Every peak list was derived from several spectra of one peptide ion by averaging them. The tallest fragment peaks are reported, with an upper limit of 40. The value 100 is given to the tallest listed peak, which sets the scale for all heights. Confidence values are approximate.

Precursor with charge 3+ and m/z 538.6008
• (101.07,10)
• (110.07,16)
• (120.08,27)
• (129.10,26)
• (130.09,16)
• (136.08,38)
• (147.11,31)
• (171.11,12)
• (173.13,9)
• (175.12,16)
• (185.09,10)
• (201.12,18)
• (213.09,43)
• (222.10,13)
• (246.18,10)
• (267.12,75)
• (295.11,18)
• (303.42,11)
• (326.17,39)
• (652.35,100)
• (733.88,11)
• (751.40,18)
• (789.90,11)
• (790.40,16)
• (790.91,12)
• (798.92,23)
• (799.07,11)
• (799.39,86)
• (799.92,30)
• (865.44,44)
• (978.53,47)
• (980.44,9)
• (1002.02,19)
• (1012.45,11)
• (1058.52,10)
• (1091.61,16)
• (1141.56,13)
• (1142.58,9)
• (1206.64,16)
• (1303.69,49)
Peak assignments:
- y1 +K, 147.11
- y2 +V, 246.18
- y3^2 +V, 173.13
- y6 +YDQ, 751.40
- y7 +N, 865.44
- y8 +L, 978.53
- y9 +I, 1091.61
- y10 +D, 1206.64
- y11 +P, 1303.69
- y11^2, 652.35
- y12^2 +Y, 733.88
- y1-18, 129.10
- y1-17, 130.09
- b7-64, 799.39
- int(PD-28), 185.09
- int(PD), 213.09
- int(PDI), 326.17
- Imm-Q, 101.07
- Imm-Y, 136.08
Proposed peptide: M[Oxidation]YPDILNYDQVVK
Estimated confidence: confident
Could also be: none close
PTMs: oxidation on M1 | Theoretical neutral mass: 1612.7807 Da | Source protein: Anaerobic ribonucleoside-triphosphate reductase (nrdD, P28903) | Location: 361-373 | Protein's organism: Escherichia coli

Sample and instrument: The sample derives from Escherichia coli. Acquired with HCD fragmentation.